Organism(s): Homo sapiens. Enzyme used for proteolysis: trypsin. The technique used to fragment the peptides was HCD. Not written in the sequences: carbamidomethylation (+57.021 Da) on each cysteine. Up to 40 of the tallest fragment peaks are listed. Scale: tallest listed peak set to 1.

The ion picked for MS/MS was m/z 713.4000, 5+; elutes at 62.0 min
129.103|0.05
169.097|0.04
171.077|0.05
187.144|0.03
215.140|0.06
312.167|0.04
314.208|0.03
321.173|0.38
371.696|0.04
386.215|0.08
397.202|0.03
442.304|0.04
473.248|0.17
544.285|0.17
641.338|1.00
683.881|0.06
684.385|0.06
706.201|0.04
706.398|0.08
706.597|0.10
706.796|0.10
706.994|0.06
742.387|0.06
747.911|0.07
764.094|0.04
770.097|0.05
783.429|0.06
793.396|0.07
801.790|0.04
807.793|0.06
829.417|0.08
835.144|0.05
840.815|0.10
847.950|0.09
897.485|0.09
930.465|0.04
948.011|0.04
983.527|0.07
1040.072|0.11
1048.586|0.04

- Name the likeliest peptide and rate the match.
  #1 [Gln->pyro-Glu]-QLKEARGKIDMLQAEVTALKTLVITSTPASPNR | 0.99

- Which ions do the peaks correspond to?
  [(169.097, "internal PA"), (187.144, "internal TL-CO"), (215.140, "internal TL"), (312.167, "y6-H2O 2+"), (314.208, "internal TLV"), (321.173, "y6 2+"), (371.696, "y7 2+"), (386.215, "y3"), (442.304, "internal KTLV"), (473.248, "y4"), (544.285, "y5"), (641.338, "y6"), (683.881, "b12 2+"), (684.385, "b12 2+ isotope"), (742.387, "y7"), (747.911, "b13 2+"), (770.097, "b21 3+"), (783.429, "b14 2+"), (807.793, "b22 3+"), (829.417, "y8"), (840.815, "b23 3+"), (847.950, "b15 2+"), (897.485, "b16 2+"), (930.465, "y9"), (948.011, "b17 2+"), (983.527, "b18 2+"), (1040.072, "b19 2+")]

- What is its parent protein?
  Guanine nucleotide exchange factor for Rab-3A (RAB3IL1, Q8TBN0), residues 139 to 171.

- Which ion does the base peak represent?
  The peak at m/z 641.338 belongs to y6, i.e. the last 6 residues (PASPNR), charge 1+.

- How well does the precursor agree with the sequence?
  Since the calculated m/z is 713.3983, the error works out to +2.3 ppm.

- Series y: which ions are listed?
  y3, y4, y5, y6, y7, y8 and y9.